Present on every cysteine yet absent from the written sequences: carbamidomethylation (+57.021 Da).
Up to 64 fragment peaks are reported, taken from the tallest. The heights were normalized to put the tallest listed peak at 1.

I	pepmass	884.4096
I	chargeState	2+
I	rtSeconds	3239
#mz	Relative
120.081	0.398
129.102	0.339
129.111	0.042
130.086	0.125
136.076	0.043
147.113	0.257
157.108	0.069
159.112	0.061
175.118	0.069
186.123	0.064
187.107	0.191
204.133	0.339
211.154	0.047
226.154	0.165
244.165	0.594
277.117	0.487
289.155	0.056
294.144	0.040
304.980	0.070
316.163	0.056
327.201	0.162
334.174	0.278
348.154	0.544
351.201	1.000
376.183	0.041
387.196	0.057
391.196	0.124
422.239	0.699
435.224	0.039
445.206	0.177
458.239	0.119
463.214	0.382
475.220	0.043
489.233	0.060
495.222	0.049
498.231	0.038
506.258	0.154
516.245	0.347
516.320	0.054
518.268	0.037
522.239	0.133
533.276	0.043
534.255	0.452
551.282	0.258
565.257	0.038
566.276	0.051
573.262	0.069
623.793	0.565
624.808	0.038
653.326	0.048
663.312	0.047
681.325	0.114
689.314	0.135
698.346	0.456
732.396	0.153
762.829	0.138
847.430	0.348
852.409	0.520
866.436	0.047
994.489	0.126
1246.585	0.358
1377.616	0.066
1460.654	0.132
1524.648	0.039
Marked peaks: y1 = 147.113, y2 = 244.165, y3 = 391.196, y4 = 522.239, b4 = 516.320, b6 = 732.396, b7 = 847.430, b8 = 994.489, b9^2 = 566.276, b10 = 1246.585, b10^2 = 623.793, b11 = 1377.616, b11^2 = 689.314, b12 = 1524.648, b12^2 = 762.829, y1-H2O = 129.102, y1-NH3 = 130.086, y2-H2O = 226.154, y3-CH4SO = 327.201, y4-CH4SO = 458.239, y5-CH4SO = 573.262, b8-NH3^2 = 489.233, b12-CH4SO = 1460.654, a1 = 129.111, p-CH4SO^2 = 852.409, Imm-F = 120.081
Putative peptide: RVFITDDFHDMM[+15.9949]PK 0.99
Mods: oxidation on M12 | Calculated mass: 1766.8120 Da | Precursor mass error: -4.2 ppm | Cleavages seen: 9 of 13 | From protein: Endoplasmin (Hsp90b1, P08113) | Position in protein: 415-428 | Precursor neutral mass: 1766.805 Da | Order not shown by the fragments: R1-I4, T5-D6

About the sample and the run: This one is from Mus musculus. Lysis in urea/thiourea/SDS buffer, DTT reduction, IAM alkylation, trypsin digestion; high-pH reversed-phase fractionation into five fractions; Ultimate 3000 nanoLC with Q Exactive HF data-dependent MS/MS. Sample details: material: male germ cells; fraction: fraction 3. Enzyme used for proteolysis: trypsin. For these measurements the instrument was Q Exactive HF and fragmentation was done by HCD.